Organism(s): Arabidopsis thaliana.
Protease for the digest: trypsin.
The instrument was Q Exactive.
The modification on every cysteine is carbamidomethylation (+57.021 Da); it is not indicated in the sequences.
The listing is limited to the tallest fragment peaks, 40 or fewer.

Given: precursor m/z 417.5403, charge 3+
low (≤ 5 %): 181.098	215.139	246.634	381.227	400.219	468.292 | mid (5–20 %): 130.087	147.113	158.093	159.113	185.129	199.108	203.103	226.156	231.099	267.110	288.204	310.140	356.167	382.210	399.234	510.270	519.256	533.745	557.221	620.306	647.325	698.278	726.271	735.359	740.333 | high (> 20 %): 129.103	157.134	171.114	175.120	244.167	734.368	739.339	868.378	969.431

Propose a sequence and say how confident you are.
ALPTENDEHPK [high]

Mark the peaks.
129.103 = y1-H2O, 130.087 = y1-NH3, 147.113 = y1, 157.134 = a2, 171.114 = int(PT-CO), 181.098 = int(PT-H2O), 185.129 = b2, 199.108 = int(PT), 203.103 = int(TE-CO), 226.156 = y2-H2O, 231.099 = int(TE), 244.167 = y2, 246.634 = y4-H2O 2+, 267.110 = int(EH), 356.167 = y9 3+, 381.227 = y3, 510.270 = y4, 533.745 = y9 2+, 557.221 = int(PTEND), 739.339 = y6, 868.378 = y7, 969.431 = y8